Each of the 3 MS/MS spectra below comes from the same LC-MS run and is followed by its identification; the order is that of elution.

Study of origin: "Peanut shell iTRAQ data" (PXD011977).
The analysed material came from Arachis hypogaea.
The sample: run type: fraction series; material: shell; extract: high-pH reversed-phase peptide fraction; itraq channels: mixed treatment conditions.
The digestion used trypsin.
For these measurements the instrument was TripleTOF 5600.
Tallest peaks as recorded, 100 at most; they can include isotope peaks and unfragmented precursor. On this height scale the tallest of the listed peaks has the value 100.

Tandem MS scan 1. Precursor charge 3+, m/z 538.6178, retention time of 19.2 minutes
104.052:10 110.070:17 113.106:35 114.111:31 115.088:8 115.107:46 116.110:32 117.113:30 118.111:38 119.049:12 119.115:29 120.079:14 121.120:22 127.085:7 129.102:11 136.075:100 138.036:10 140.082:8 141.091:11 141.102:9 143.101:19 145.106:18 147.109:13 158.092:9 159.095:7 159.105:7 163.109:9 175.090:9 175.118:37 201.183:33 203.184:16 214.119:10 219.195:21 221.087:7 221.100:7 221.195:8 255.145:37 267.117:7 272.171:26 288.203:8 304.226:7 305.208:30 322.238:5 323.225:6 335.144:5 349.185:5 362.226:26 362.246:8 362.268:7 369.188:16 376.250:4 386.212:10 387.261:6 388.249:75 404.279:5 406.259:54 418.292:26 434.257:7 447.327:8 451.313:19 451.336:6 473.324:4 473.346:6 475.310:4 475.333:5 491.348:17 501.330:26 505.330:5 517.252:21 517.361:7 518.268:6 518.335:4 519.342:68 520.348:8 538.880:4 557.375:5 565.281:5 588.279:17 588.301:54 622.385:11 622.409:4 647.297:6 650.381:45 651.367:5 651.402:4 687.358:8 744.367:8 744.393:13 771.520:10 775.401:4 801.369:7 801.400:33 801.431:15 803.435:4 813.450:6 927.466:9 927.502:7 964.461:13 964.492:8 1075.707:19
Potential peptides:
* (+304.21)-TLMYGGVAMNPR 0.99
Elemental formula: C63[13C]7H116N19[15N]O19S2; Intensity explained: 51%; Residues whose order the peaks leave open: V7-A8
Marked peaks:
m/z 175.118: y1 +R
m/z 272.171: y2 +P
m/z 386.212: y3 +N
m/z 517.252: y4 +M
m/z 687.358: y6 +VA
m/z 801.400: y8 +GG
m/z 964.461: y9 +Y
m/z 406.259: b1 +(+304.21)-T
m/z 519.342: b2 +L
m/z 650.381: b3 +M
m/z 813.450: b4 +Y
m/z 158.092: y1-NH3
m/z 255.145: y2-NH3
m/z 369.188: y3-NH3
m/z 501.330: b2-H2O
m/z 491.348: a2
m/z 622.385: a3
m/z 214.119: GGV internal
m/z 104.052: M immonium
m/z 136.075: Y immonium
m/z 113.106: reporter
m/z 114.111: reporter
m/z 115.107: reporter
m/z 116.110: reporter
m/z 117.113: reporter
m/z 118.111: reporter
m/z 119.115: reporter
m/z 121.120: reporter
m/z 520.348: b2+i

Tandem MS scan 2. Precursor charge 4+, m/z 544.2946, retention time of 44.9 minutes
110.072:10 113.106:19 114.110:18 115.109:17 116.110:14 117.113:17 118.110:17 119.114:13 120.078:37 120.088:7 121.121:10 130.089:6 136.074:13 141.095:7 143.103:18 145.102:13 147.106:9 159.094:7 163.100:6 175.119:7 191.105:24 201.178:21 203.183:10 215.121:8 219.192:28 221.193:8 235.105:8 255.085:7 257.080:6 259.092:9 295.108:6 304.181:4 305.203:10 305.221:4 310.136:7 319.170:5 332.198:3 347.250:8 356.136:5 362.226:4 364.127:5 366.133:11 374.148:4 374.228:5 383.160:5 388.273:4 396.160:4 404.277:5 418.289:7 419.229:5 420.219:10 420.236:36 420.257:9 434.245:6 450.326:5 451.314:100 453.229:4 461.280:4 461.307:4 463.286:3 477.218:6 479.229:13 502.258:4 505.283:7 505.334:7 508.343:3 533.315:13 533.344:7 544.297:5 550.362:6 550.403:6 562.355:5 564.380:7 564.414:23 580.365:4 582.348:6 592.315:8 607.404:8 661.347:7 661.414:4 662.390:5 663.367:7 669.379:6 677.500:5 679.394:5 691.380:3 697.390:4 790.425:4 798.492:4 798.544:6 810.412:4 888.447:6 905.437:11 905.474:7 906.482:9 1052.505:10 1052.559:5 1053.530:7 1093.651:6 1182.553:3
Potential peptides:
* (+304.21)-DLQEDFMGGAEIIK(+304.21) 0.99
Elemental formula: C82[13C]14H156N22[15N]2O30S; Intensity explained: 33%; Residues whose order the peaks leave open: Q3-E4, M7-E11
Marked peaks:
m/z 451.314: y1 +K(+304.21)
m/z 677.500: y3 +II
m/z 420.236: b1 +(+304.21)-D
m/z 533.315: b2 +L
m/z 790.425: b4 +QE
m/z 905.437: b5 +D
m/z 1052.505: b6 +F
m/z 505.334: a2
m/z 113.106: reporter
m/z 114.110: reporter
m/z 115.109: reporter
m/z 116.110: reporter
m/z 117.113: reporter
m/z 118.110: reporter
m/z 119.114: reporter
m/z 121.121: reporter

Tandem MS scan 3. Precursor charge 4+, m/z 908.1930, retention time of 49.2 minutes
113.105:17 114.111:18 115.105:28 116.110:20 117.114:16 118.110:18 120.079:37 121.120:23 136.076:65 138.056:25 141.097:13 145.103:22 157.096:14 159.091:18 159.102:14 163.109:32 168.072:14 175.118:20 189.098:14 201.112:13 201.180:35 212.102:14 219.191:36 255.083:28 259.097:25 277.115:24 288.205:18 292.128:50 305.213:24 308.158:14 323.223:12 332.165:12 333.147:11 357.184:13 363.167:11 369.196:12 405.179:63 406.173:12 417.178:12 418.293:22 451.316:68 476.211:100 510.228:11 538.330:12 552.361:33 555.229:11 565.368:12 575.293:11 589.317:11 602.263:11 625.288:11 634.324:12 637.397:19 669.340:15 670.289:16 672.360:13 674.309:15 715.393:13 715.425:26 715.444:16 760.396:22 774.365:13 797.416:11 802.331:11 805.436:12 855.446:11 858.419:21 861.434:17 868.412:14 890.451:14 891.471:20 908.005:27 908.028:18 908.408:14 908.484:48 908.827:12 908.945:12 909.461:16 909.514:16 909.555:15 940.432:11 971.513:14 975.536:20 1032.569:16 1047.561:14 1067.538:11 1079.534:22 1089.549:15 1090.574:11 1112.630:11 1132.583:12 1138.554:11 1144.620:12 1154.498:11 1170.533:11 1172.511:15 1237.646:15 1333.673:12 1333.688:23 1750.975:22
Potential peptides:
* (+42.01)-AYQAIQGPSSGSSSSSGFQLLNSPFGDTTYTK(+304.21) 0.90
Elemental formula: C152[13C]7H241N40[15N]O56; Intensity explained: 37%; Residues whose order the peaks leave open: A1-Y2, I5-G7, P8-S15, S16-S23, P24-F25, D27-T29
Marked peaks:
m/z 451.316: y1 +K(+304.21)
m/z 552.361: y2 +T
m/z 715.425: y3 +Y
m/z 1032.569: y6 +DTT
m/z 1089.549: y7 +G
m/z 1333.688: y9 +PF
m/z 1090.574: y17^2
m/z 277.115: b2 +(+42.01)-AY
m/z 405.179: b3 +Q
m/z 476.211: b4 +A
m/z 774.365: b7 +IQG
m/z 940.432: b9-H2O
m/z 1172.511: b12-NH3
m/z 292.128: SGF internal
m/z 363.167: YQA internal
m/z 417.178: PFGD internal
m/z 136.076: Y immonium
m/z 305.213: intact tag
m/z 113.105: reporter
m/z 114.111: reporter
m/z 115.105: reporter
m/z 116.110: reporter
m/z 117.114: reporter
m/z 118.110: reporter
m/z 121.120: reporter